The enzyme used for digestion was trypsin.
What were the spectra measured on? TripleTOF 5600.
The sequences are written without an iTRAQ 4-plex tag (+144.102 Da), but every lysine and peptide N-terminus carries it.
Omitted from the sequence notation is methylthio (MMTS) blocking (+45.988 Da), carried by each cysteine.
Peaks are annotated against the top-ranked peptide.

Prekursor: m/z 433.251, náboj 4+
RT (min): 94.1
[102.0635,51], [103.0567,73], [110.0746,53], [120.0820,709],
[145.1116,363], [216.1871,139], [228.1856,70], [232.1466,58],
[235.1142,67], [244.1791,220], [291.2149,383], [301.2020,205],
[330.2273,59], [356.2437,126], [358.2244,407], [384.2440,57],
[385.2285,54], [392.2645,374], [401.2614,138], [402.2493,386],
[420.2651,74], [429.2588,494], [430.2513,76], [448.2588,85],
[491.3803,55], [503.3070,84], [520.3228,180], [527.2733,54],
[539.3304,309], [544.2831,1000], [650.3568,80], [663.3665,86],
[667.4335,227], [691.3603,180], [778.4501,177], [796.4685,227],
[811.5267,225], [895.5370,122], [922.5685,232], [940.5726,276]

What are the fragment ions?
F immonium (120.0820), a1 (216.1871), b1 (244.1791), y1 (291.2149), a2 (330.2273), b2 (358.2244), y2 (392.2645), a3 (401.2614), EK internal (402.2493), b3 (429.2588), y6++ (520.3228), y3 (539.3304), b4 (544.2831), b5 (691.3603), y4 (811.5267), y5-H2O (922.5685), y5 (940.5726)

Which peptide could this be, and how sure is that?
VNADFVEKFTK
Confidence: near certain

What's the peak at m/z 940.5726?
It is y5 at m/z 940.5726: the last 5 residues (EKFTK), charge 1+.

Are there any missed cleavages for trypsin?
Missed cleavage count: 1; located after K8.

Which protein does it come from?
ATP synthase subunit alpha (atpA, B5ER44), residues 305 to 315.